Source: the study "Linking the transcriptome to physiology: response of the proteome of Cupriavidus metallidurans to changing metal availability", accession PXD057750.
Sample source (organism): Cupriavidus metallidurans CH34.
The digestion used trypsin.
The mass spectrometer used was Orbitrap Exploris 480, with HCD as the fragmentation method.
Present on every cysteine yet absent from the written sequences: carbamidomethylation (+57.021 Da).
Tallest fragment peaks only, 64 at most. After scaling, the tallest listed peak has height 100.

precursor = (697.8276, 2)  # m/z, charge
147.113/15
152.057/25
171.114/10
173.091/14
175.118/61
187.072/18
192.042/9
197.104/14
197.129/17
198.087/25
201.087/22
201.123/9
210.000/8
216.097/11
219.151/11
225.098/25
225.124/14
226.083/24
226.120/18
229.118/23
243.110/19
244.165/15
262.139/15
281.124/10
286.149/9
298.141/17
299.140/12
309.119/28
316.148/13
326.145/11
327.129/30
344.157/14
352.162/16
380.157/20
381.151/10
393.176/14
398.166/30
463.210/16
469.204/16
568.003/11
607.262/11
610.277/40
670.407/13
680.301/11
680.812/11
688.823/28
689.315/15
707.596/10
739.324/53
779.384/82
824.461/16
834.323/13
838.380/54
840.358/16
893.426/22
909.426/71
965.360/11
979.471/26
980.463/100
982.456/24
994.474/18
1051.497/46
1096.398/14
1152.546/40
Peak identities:
| m/z | ion |
|---|---|
| 175.118 | y1 +R |
| 463.210 | y3 +CQ |
| 610.277 | y4 +F |
| 739.324 | y5 +E |
| 838.380 | y6 +V |
| 909.426 | y7 +A |
| 980.463 | y8 +A |
| 1051.497 | y9 +A |
| 1152.546 | y10 +T |
| 243.110 | b2 +QN |
| 344.157 | b3 +T |
| 286.149 | y2-NH3 |
| 225.098 | b2-H2O |
| 226.083 | b2-NH3 |
| 326.145 | b3-H2O |
| 327.129 | b3-NH3 |
| 398.166 | b4-NH3 |
| 469.204 | b5-NH3 |
| 688.823 | precursor-H2O++ |
| 689.315 | precursor-NH3++ |
| 171.114 | int. AV |
| 173.091 | int. TA |
| 198.087 | int. NT-H2O |
| 201.123 | int. VE-CO |
| 216.097 | int. NT |
| 229.118 | int. VE |
Proposed sequence: QNTAAAVEFCQR 0.99
Calculated mass: 1393.6408 Da | Error: -0.1 ppm | Bond coverage: 9 of 11 | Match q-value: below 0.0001 | Species: Cupriavidus metallidurans | Observed mass: 1393.641 Da | Residues whose order the peaks leave open: Q1-N2, C10-Q11